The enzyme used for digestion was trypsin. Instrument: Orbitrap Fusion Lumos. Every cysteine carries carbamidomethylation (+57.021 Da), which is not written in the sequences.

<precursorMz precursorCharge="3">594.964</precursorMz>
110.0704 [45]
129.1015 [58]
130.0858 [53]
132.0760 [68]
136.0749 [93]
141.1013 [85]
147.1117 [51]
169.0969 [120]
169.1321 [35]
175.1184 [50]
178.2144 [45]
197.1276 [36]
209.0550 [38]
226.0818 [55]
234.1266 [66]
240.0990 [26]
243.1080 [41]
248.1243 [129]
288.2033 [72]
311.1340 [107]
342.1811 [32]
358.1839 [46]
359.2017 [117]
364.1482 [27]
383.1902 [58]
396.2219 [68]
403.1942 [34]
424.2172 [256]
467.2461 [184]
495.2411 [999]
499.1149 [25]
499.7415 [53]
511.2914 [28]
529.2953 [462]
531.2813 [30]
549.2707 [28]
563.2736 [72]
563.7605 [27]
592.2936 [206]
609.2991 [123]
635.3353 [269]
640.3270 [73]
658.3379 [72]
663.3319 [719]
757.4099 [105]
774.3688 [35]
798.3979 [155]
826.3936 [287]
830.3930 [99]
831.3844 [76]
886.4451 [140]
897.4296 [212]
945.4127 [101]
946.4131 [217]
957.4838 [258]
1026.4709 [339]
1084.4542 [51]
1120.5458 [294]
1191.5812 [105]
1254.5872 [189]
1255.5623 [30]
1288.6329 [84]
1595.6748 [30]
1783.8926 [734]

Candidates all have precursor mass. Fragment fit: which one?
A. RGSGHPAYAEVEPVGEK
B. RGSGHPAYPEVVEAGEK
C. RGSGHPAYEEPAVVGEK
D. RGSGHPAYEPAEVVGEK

Select A (RGSGHPAYAEVEPVGEK).

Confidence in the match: 99%
Interpreted peaks:
495.2411 b5
663.3319 b7
529.2953 y5
1026.4709 b10
1120.5458 y10
826.3936 b8
635.3353 a7
957.4838 y9
897.4296 b9
592.2936 b6
1254.5872 b12
467.2461 a5
798.3979 a8
886.4451 y8
248.1243 b5^2
169.0969 int(PA)
1191.5812 y11
757.4099 y7
136.0749 Imm-Y
141.1013 int(PA-CO)
1288.6329 y12
640.3270 y6-H2O
658.3379 y6
563.2736 b11^2
383.1902 int(EPVG)
129.1015 y1-H2O
130.0858 y1-NH3
147.1117 y1
358.1839 b4
110.0704 Imm-H
197.1276 int(PV)
169.1321 int(PV-CO)
403.1942 int(PAYA)
511.2914 y5-H2O
364.1482 int(YAE)